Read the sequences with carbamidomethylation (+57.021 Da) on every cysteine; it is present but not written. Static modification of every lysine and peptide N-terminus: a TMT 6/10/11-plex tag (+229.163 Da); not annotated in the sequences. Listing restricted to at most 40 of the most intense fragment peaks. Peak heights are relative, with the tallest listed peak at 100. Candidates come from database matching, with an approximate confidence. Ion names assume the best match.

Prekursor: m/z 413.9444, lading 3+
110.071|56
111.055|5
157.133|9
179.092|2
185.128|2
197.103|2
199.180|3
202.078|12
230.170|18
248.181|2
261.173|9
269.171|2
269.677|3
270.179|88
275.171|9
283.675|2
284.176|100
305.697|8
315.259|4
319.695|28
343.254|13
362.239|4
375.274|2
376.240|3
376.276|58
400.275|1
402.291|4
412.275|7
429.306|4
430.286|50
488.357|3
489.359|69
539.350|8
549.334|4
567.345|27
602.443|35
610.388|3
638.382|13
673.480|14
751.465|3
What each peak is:
376.28 → y1+ +K
489.36 → y2+ +I
602.44 → y3+ +L
673.48 → y4+ +A
343.25 → b1+ +I
430.29 → b2+ +S
567.35 → b3+ +H
284.18 → b3++
638.38 → b4+ +A
319.70 → b4++
751.47 → b5+ +L
376.24 → b5++
412.28 → b2-H2O+
549.33 → b3-H2O+
275.17 → b3-H2O++
315.26 → a1+
402.29 → a2+
539.35 → a3+
610.39 → a4+
157.13 → int AL-CO
185.13 → int AL
110.07 → imm H
230.17 → whole tag
Candidates:
  ISHALIK - 0.99
Molecular formula: C52[13C]8H104N12[15N]2O13 | Calculated mass: 1238.8116 Da | Bond coverage: 6 of 6 | Observed mass: 1238.811 Da | Residues whose order the peaks leave open: none

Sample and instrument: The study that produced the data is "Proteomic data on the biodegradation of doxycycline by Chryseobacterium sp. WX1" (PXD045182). Taxon: Chryseobacterium sp. P567. The sample: strain: WX1; material: cells; time: 24 h; medium: doxycycline degradation medium. Proteins were subjected to digestion with trypsin. Peptides were fragmented with HCD and the spectra were recorded on Orbitrap Exploris 480.